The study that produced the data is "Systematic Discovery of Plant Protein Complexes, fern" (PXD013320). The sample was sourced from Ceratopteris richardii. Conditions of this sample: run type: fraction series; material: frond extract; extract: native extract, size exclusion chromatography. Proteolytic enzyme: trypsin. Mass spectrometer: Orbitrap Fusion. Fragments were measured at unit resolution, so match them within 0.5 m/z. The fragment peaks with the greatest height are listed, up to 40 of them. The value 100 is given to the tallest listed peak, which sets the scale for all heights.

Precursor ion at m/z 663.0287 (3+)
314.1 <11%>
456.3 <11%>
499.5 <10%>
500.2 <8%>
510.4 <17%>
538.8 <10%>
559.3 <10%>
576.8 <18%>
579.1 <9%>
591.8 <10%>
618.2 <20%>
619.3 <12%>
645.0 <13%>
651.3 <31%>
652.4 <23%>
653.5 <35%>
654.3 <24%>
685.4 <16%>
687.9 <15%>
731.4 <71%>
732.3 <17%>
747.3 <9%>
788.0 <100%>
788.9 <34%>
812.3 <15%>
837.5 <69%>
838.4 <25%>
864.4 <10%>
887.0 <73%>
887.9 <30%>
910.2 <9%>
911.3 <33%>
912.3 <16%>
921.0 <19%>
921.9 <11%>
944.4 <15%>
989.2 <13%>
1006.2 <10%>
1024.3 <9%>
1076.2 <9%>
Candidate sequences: no reliable match
Observed mass: 1986.064 Da